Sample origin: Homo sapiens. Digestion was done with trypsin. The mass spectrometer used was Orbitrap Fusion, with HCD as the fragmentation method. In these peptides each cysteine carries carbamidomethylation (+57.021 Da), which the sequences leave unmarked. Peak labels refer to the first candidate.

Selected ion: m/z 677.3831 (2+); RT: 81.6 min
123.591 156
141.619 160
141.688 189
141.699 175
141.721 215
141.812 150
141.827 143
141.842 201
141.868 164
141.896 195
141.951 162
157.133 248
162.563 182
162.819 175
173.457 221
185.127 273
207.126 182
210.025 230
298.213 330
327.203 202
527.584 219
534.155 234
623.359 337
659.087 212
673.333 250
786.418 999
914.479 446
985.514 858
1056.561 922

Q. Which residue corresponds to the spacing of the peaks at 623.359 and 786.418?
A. The gap equals 163.059 and corresponds to tyrosine (Y), which has a residue mass of 163.063.

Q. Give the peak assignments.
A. a2 at 157.133, b2 at 185.127, b3 at 298.213, y6 at 623.359, y7 at 786.418, y8 at 914.479, y9 at 985.514, y10 at 1056.561

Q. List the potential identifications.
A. {"ALIAAQYSGAQVR(+6.02)": "99%"}

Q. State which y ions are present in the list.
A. y6, y7, y8, y9 and y10.